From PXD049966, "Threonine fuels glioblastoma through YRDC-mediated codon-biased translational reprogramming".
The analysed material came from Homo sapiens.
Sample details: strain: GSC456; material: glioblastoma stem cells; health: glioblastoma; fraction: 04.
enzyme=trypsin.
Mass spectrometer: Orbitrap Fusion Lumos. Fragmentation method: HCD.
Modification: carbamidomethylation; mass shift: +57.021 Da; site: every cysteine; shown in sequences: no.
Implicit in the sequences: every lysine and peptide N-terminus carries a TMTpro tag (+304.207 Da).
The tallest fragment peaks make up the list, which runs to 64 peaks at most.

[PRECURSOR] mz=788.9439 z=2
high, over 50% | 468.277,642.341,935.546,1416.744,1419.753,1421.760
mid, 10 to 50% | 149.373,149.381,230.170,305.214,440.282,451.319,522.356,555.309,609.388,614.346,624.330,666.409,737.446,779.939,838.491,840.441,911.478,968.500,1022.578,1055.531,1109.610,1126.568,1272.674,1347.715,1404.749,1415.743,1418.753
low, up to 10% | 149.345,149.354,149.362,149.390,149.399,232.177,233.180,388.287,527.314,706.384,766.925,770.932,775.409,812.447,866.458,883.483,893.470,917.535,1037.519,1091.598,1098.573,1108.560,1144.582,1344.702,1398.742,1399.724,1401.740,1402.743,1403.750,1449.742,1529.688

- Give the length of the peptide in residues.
  A total of 10 residues.

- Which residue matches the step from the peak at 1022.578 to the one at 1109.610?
  The observed gap, 87.032, agrees with the residue mass of serine (S), 87.032.

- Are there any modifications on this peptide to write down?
  Nope.

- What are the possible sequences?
  YSSPTAGSAK
Chance of being right: 99%
Competing matches: nothing close

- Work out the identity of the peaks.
  m/z 305.214: tag ion
m/z 440.282: a1
m/z 451.319: y1
m/z 468.277: b1
m/z 522.356: y2
m/z 527.314: a2
m/z 555.309: b2
m/z 609.388: y3
m/z 614.346: a3
m/z 624.330: b3-H2O
m/z 642.341: b3
m/z 666.409: y4
m/z 737.446: y5
m/z 779.939: prec-H2O++
m/z 812.447: a5
m/z 838.491: y6
m/z 840.441: b5
m/z 883.483: a6
m/z 893.470: b6-H2O
m/z 911.478: b6
m/z 917.535: y7-H2O
m/z 935.546: y7
m/z 968.500: b7
m/z 1022.578: y8
m/z 1037.519: b8-H2O
m/z 1055.531: b8
m/z 1091.598: y9-H2O
m/z 1098.573: a9
m/z 1108.560: b9-H2O
m/z 1109.610: y9
m/z 1126.568: b9

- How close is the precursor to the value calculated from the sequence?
  Calculated m/z 788.9450 implies an error of -1.3 ppm.